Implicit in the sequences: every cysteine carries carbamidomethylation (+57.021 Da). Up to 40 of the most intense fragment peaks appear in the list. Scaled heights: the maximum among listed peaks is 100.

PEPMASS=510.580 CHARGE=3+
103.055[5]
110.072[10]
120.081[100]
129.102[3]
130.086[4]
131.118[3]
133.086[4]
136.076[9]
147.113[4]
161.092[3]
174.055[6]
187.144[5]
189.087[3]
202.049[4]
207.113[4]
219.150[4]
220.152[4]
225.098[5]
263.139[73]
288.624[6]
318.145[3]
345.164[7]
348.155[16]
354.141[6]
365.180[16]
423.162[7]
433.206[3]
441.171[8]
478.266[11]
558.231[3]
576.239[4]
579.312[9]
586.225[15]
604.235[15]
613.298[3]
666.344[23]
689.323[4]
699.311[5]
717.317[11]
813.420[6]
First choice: TDHSYIFSTIW[Dioxidation]K
Confidence: fairly high, 90%
Chemical formula: C71H100N16O22 | Cleavages seen: 9 of 11 | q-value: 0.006 | Order not fixed by the main ion series: T1-H3
Peak labels:
120.081: Imm-F
666.344: y5
365.180: y2
348.155: y2-NH3
604.235: b5
586.225: b5-H2O
717.317: b6
478.266: y3
110.072: Imm-H
136.076: Imm-Y
579.312: y4
441.171: b4
423.162: b4-H2O
813.420: y6
354.141: b3
699.311: b6-H2O
225.098: internal-HS
576.239: a5
147.113: y1
689.323: a6
130.086: y1-NH3
129.102: y1-H2O
433.206: internal-TIW[Dioxidation]
189.087: a2

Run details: Digestion: trypsin. The instrument was Q Exactive HF, and the fragmentation method was HCD.